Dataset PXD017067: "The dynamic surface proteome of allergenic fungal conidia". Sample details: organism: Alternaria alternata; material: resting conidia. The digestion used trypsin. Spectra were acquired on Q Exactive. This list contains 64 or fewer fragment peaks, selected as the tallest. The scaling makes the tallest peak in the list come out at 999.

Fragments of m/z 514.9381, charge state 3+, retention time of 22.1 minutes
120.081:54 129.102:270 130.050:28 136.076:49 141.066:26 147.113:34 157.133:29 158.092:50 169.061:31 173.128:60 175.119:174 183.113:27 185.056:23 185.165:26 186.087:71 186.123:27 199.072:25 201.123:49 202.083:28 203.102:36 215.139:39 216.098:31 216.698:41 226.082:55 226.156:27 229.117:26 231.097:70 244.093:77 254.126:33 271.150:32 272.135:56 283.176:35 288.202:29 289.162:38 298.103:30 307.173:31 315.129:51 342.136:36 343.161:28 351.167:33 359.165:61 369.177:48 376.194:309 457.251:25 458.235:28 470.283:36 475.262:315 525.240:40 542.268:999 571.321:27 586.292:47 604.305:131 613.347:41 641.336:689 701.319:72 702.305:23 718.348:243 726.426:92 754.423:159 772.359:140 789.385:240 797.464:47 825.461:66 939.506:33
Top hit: NRGVDVIANEVSNR, 0.99
Modified residues: none
Chemical formula: C62H107N23O23
Monoisotopic mass: 1541.7910 Da
Mass error: +0.9 ppm
Matched intensity: 78%
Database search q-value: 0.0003
Observed mass: 1541.792 Da
Matched peaks:
158.092: y1-NH3
175.119: y1
186.087: int. AN
201.123: int. EV-CO
202.083: int. SN
216.098: int. NE-CO
226.082: int. NE-H2O
229.117: int. EV
244.093: int. NE
254.126: b2-NH3
271.150: b2
272.135: y2-NH3
289.162: y2
315.129: int. ANE
343.161: int. NEV
351.167: y6-NH3 2+
359.165: y3-NH3
376.194: y3
457.251: y4-H2O
458.235: y4-NH3
475.262: y4
525.240: b5-NH3
542.268: b5
586.292: y5-H2O
604.305: y5
641.336: b6
701.319: y6-NH3
718.348: y6
726.426: a7
754.423: b7
772.359: y7-NH3
789.385: y7
797.464: a8
825.461: b8
939.506: b9